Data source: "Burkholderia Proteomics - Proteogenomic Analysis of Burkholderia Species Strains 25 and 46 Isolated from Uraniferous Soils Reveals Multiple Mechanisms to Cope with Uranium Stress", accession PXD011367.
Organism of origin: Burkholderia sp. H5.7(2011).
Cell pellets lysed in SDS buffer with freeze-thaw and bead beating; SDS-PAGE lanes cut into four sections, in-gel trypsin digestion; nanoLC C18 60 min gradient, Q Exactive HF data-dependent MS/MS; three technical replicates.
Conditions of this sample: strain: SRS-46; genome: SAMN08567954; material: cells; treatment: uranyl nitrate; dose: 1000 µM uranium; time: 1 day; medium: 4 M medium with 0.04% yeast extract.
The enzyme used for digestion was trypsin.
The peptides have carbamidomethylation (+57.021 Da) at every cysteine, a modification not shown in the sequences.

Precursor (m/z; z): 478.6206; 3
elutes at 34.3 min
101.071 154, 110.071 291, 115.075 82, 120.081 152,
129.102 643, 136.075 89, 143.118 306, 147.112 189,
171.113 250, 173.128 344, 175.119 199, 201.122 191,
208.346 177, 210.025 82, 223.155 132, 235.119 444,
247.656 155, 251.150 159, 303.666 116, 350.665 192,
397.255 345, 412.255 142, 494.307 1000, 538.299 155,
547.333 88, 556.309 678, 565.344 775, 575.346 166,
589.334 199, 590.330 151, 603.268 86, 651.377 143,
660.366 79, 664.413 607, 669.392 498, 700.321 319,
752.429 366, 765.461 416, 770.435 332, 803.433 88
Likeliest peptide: KAVEAGLTVAPHIK
Match probability: 99%
Mods: none | Chemical formula: C65H112N18O18 | Calculated monoisotopic mass: 1432.8402 Da | Precursor error: -0.2 ppm | Share of listed intensity explained: 77% | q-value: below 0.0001 | Protein match: Aconitate hydratase (acnA, A0A2S8IGC4) | Protein positions: 457-470
Annotated peaks: {"110.071": "imm. H", "129.102": "y1-18", "143.118": "int. AV-28", "147.112": "y1", "171.113": "int. AV", "173.128": "int. TV-28", "201.122": "int. TV", "223.155": "int. HI-28", "235.119": "int. PH", "247.656": "y4^2+", "251.150": "int. HI", "397.255": "y3", "494.307": "y4", "538.299": "b6-18", "556.309": "b6", "565.344": "y5", "651.377": "b7-18", "664.413": "y6", "669.392": "b7", "752.429": "b8-18", "765.461": "y7", "770.435": "b8"}